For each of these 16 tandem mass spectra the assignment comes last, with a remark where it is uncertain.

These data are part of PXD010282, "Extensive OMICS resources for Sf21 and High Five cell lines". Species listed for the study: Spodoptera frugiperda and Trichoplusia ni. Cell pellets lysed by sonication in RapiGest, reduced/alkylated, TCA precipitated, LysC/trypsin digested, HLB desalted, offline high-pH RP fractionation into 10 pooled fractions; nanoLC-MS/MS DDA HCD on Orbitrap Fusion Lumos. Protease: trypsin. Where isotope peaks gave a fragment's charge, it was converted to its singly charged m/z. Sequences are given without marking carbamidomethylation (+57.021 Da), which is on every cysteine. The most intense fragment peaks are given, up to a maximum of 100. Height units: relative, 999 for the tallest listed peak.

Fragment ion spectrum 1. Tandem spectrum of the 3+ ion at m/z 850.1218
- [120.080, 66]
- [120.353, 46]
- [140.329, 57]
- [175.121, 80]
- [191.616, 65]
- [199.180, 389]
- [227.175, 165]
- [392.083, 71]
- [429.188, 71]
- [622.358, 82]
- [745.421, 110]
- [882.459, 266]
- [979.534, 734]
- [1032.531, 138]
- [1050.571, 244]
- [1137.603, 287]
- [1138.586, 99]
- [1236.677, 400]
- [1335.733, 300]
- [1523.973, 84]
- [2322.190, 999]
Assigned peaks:
* 175.12 = y1
* 199.18 = a2
* 227.18 = b2
* 429.19 = int. YHQ
* 745.42 = y6
* 882.46 = y15++
* 979.53 = y8
* 1050.57 = y9
* 1137.60 = y10
* 1236.68 = y11
* 1335.73 = y12
* 2322.19 = y21
Assignment: ILSTAEGIYHQVVSAPHLTDQIR
Certainty: 90%
Precursor error: -0.4 ppm; Bond coverage: 9 of 22

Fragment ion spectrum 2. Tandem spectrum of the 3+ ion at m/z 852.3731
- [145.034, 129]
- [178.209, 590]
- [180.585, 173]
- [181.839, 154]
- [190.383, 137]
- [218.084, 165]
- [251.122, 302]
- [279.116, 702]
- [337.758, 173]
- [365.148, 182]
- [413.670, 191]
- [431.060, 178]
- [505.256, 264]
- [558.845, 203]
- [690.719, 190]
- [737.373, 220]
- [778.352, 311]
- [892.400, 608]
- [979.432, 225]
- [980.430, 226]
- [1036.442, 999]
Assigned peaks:
* 251.12 = a2
* 279.12 = b2
* 505.26 = y4
* 778.35 = y7
* 892.40 = y8
* 979.43 = y9
* 980.43 = y9 M+1
* 1036.44 = y10
Assignment: MFISQPASPASGGCGAGSNSADVCAR
Certainty: 60%

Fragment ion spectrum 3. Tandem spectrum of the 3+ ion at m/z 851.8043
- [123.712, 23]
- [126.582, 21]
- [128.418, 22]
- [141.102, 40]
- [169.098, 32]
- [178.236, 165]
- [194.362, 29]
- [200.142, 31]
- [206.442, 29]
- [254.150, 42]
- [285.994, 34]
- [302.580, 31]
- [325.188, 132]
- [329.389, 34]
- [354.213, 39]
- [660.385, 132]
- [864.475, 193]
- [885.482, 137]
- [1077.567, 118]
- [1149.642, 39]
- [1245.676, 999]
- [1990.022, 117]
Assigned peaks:
* 141.10 = int. AP-CO
* 169.10 = int. AP
* 200.14 = a2
* 254.15 = int. PGV
* 325.19 = int. GAPV
* 660.39 = y5
* 864.48 = y7
* 885.48 = b9
* 1245.68 = y12
Assignment: VQGGAPVYLPGVAVPAGGVGFPIFQR
Certainty: 60%

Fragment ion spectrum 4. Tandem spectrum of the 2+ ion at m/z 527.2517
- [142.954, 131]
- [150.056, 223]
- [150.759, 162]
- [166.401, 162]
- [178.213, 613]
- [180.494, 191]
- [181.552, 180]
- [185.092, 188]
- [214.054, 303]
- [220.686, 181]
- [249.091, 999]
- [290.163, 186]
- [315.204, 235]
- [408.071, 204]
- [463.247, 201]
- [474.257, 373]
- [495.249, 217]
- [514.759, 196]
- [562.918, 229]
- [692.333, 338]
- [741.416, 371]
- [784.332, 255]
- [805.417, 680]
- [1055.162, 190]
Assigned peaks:
* 185.09 = b2-CH4SO
* 249.09 = b2
* 474.26 = y4
* 495.25 = p-CH4SO++
* 692.33 = y6
* 741.42 = y7-CH4SO
* 805.42 = y7
Assignment: TM[+15.9949]IAM[+15.9949]PETK
Certainty: 90%
Precursor error: +0.6 ppm; Bond coverage: 3 of 8

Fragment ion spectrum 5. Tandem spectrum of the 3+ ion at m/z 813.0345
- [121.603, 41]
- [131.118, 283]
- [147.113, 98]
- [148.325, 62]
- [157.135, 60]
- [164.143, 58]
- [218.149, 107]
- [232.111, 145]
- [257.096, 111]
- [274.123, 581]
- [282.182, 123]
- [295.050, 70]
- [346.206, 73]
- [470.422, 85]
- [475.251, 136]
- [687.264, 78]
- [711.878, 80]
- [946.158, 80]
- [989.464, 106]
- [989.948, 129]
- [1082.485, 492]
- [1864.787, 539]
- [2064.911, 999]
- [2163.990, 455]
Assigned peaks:
* 147.11 = y1
* 218.15 = y2
* 274.12 = b2
* 346.21 = y4
* 475.25 = y5
* 1082.49 = y20++
* 1864.79 = y17
* 2064.91 = y19
* 2163.99 = y20
Assignment: LCVSLCMANRDENQGVDEGAAK
Certainty: 90%
Precursor error: -0.6 ppm; Bond coverage: 7 of 21

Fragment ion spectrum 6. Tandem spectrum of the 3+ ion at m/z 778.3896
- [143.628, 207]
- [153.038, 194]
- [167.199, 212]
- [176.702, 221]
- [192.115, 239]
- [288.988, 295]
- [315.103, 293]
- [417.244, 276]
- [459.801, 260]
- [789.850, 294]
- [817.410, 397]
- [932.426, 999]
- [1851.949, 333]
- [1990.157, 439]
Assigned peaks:
* 417.24 = y3
* 817.41 = y7
* 932.43 = y8
Assignment: KLLMDEILGGETTDGEVDLER
Certainty: 60%

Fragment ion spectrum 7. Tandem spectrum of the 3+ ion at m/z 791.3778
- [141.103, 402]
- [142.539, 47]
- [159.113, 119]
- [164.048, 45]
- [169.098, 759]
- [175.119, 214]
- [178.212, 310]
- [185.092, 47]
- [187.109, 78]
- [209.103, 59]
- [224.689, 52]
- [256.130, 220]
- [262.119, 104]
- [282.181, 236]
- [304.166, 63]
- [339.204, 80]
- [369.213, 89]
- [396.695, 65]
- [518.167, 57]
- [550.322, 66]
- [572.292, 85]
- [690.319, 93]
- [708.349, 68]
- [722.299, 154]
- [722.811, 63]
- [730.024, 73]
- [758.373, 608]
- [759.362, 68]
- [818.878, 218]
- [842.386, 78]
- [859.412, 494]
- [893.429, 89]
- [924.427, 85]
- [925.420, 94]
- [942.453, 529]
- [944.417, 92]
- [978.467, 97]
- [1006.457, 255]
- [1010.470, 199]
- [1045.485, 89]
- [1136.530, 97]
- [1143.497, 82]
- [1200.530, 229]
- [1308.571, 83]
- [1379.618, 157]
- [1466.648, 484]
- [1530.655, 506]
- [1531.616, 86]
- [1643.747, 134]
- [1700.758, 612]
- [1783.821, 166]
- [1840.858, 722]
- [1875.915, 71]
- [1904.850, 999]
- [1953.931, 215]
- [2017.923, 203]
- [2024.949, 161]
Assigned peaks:
* 159.11 = a2
* 169.10 = b2-H2O
* 175.12 = y1
* 185.09 = int. SP
* 187.11 = b2
* 256.13 = int. SPA
* 262.12 = int. GFG
* 282.18 = int. PAL
* 304.17 = y2
* 339.20 = int. PALG
* 369.21 = int. SPAL
* 690.32 = y13-CH4SO++
* 722.30 = y13++
* 758.37 = y6
* 842.39 = y7-NH3
* 859.41 = y7
* 924.43 = y17++
* 942.45 = y8-CH4SO
* 944.42 = y18-NH3++
* 1006.46 = y8
* 1136.53 = y10-CH4SO
* 1143.50 = y9
* 1200.53 = y10
* 1379.62 = y13-CH4SO
* 1466.65 = y14-CH4SO
* 1530.66 = y14
* 1643.75 = y15
* 1700.76 = y16
* 1783.82 = y17-CH4SO
* 1840.86 = b19
* 1904.85 = y18
* 1953.93 = y19-CH4SO
* 2017.92 = y19
Assignment: VSPALGFGLSAGDGHM[+15.9949]TPEEVER
Certainty: 99%
Precursor error: +0.1 ppm; Bond coverage: 16 of 22

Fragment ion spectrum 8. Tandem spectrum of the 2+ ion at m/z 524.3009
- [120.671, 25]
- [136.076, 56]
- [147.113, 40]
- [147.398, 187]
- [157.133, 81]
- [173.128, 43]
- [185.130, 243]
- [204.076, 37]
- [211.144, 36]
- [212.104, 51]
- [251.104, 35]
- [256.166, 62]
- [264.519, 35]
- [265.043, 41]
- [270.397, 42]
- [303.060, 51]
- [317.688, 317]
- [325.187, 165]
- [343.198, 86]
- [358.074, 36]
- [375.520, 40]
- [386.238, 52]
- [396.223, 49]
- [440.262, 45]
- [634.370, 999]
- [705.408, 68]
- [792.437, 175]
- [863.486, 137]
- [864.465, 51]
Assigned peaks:
* 157.13 = a2
* 185.13 = b2
* 256.17 = b3
* 317.69 = y6++
* 325.19 = b4-H2O
* 343.20 = b4
* 396.22 = b5-H2O
* 440.26 = y4
* 634.37 = y6
* 705.41 = y7
* 792.44 = y8
* 863.49 = y9
Assignment: LAASAPPPAPR
Certainty: 99%
Precursor error: -0.0 ppm; Bond coverage: 5 of 10

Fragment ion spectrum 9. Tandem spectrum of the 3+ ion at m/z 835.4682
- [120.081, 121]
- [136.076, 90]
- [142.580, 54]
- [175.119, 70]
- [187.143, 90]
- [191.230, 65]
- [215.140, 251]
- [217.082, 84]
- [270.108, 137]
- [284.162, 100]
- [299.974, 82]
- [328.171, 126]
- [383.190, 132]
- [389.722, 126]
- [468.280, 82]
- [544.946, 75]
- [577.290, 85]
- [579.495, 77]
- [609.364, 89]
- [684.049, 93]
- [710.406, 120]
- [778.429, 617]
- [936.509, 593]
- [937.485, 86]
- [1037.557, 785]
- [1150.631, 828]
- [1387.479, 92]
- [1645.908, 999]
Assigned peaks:
* 175.12 = y1
* 187.14 = a2
* 215.14 = b2
* 270.11 = int. PGD
* 284.16 = b3-H2O
* 389.72 = y8++
* 609.36 = int. PGDLIL
* 778.43 = y8
* 936.51 = y10
* 1037.56 = y11
* 1150.63 = y12
* 1645.91 = y17
Assignment: LTSVMTLLPGDLILTGTPGGVGVHR
Certainty: 90%
Precursor error: -0.2 ppm; Bond coverage: 7 of 24

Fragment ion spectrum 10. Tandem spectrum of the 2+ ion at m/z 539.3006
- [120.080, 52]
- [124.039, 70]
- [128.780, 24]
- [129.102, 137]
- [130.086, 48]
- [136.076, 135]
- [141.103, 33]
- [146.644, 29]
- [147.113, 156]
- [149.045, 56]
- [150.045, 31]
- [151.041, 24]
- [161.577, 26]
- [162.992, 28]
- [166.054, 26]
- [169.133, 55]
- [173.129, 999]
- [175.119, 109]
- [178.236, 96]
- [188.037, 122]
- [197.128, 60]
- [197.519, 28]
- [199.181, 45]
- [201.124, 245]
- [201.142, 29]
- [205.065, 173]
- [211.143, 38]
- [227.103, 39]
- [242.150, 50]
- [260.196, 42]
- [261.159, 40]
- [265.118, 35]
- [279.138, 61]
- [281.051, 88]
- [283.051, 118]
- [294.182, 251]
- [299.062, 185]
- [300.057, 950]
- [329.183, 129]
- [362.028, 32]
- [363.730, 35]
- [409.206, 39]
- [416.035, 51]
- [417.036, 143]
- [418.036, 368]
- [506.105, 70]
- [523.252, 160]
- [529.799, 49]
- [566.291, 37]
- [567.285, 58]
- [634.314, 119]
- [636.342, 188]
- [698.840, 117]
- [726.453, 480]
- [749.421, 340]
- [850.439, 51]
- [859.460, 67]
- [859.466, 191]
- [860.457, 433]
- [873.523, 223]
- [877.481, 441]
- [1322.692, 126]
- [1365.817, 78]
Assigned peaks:
* 120.08 = Imm-F
* 129.10 = y1-H2O
* 130.09 = y1-NH3
* 147.11 = y1
* 173.13 = a2
* 201.12 = b2
* 242.15 = int. QL
* 294.18 = y2
* 329.18 = b3
* 409.21 = y3
* 523.25 = y4
* 636.34 = y5
* 749.42 = y6
* 859.47 = y7-H2O
* 860.46 = y7-NH3
* 877.48 = y7
Assignment: TVQLLNDFK
Certainty: 99%
Precursor error: +0.0 ppm; Bond coverage: 7 of 8

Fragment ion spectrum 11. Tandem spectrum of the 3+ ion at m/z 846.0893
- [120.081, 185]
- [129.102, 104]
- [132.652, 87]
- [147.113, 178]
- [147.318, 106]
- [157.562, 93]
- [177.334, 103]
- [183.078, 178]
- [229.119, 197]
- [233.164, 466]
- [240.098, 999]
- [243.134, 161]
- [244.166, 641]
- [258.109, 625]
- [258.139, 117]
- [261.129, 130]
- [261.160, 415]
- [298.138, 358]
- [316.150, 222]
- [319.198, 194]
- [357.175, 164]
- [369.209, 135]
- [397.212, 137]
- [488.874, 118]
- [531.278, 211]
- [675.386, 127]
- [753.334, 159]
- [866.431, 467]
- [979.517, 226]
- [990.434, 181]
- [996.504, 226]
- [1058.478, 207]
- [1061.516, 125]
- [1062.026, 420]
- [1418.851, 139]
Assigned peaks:
* 129.10 = y1-H2O
* 147.11 = y1
* 229.12 = b2
* 244.17 = y2
* 298.14 = b3-H2O
* 316.15 = b3
* 397.21 = b4-H2O
* 996.50 = y10
* 1061.52 = y21++
Assignment: IDSVPPSPSDTAIIM[+15.9949]YTSGSTGVPK
Certainty: 90%
Precursor error: +1.8 ppm; Bond coverage: 6 of 24

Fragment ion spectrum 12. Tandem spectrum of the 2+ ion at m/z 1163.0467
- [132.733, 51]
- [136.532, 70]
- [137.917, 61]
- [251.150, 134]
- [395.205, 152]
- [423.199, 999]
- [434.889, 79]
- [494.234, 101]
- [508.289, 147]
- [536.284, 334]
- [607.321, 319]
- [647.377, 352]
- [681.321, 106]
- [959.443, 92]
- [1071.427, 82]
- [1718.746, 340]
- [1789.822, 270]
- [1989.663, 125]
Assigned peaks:
* 251.15 = int. LH
* 395.21 = a4
* 423.20 = b4
* 508.29 = a5
* 536.28 = b5
* 607.32 = b6
* 681.32 = y5
* 1789.82 = y15
Assignment: GDLHIAPFTDDALFMEQYNK
Certainty: 90%
Precursor error: +0.2 ppm; Bond coverage: 4 of 19

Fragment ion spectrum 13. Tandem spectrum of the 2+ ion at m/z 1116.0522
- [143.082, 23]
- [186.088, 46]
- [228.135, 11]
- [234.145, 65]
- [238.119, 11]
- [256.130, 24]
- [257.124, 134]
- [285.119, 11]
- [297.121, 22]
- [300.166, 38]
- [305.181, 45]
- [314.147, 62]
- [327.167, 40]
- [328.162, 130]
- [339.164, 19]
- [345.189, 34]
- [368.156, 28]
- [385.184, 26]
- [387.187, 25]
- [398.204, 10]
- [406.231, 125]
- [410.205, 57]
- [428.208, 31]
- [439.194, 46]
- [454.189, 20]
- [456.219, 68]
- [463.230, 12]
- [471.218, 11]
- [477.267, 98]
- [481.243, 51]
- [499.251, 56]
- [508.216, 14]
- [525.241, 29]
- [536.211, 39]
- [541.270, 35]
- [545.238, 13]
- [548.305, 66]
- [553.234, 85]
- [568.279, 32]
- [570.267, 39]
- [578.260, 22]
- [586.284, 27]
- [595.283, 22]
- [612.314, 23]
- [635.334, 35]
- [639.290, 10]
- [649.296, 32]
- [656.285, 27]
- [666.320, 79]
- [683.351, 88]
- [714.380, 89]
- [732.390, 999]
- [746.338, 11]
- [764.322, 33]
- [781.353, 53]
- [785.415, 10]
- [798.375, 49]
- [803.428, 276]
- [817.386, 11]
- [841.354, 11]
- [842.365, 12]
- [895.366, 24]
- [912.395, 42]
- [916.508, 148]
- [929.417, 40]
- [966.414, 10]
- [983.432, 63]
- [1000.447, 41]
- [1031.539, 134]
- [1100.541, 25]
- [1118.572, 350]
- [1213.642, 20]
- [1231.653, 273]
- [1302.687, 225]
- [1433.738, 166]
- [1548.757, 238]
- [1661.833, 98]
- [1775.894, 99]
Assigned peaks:
* 143.08 = b2
* 186.09 = int. AN
* 228.14 = int. NL
* 234.15 = y2
* 238.12 = int. APS-H2O
* 256.13 = int. APS
* 257.12 = b3
* 300.17 = a4
* 305.18 = y3
* 314.15 = int. NAQ
* 327.17 = int. APSA
* 328.16 = b4
* 385.18 = int. ANAQ
* 387.19 = int. ALSD
* 406.23 = y4
* 439.19 = b5-NH3
* 456.22 = b5
* 471.22 = int. QNLD
* 477.27 = y5
* 499.25 = int. PSAATA
* 548.31 = y6
* 553.23 = b6-NH3
* 570.27 = b6
* 635.33 = y7
* 666.32 = b7-NH3
* 683.35 = b7
* 714.38 = y8-H2O
* 732.39 = y8
* 781.35 = b8-NH3
* 785.42 = y9-H2O
* 798.38 = b8
* 803.43 = y9
* 912.40 = b9-NH3
* 916.51 = y10
* 929.42 = b9
* 983.43 = b10-NH3
* 1000.45 = b10
* 1031.54 = y11
* 1118.57 = y12
* 1213.64 = y13-H2O
* 1231.65 = y13
* 1302.69 = y14
* 1433.74 = y15
* 1548.76 = y16
* 1661.83 = y17
* 1775.89 = y18
Assignment: AANAQNLDMALSDLAPSAATASK
Certainty: 99%
Precursor error: -0.1 ppm; Bond coverage: 20 of 22

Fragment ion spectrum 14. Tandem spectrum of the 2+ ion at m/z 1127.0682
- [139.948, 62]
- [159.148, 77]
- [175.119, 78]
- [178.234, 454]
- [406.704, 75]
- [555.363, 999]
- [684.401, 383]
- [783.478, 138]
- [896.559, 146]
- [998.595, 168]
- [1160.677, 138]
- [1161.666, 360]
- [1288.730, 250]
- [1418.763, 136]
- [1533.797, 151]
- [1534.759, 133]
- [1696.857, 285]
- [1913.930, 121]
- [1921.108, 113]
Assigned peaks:
* 175.12 = y1
* 555.36 = y5
* 684.40 = y6
* 783.48 = y7
* 896.56 = y8
* 1160.68 = y10
* 1288.73 = y11
Assignment: LDISEYDEQYTLVEPGLIR
Certainty: 90%
Precursor error: +0.3 ppm; Bond coverage: 7 of 18

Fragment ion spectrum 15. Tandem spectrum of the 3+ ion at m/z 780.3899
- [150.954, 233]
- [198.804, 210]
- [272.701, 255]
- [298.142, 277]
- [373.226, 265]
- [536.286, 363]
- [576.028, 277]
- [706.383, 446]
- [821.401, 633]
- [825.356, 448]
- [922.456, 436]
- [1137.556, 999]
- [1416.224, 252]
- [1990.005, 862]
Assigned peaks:
* 298.14 = b3-H2O
* 373.23 = y3
* 536.29 = y4
* 706.38 = y6
* 821.40 = y7
* 922.46 = y8
* 1137.56 = y10
Assignment: VDTVVVGQVM[+15.9949]SASQTDGIYTPR
Certainty: 90%
Precursor error: +0.2 ppm; Bond coverage: 6 of 21

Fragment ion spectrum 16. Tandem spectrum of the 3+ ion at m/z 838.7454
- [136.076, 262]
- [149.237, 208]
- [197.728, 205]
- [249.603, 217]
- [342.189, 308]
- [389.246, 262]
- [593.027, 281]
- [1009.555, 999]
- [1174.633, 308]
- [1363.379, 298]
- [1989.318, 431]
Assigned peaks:
* 136.08 = Imm-Y
* 342.19 = b3
* 389.25 = y3
* 1009.56 = y9
Assignment: RGQPM[+15.9949]QM[+15.9949]LDSDTISSYVAIIEK
Certainty: 60%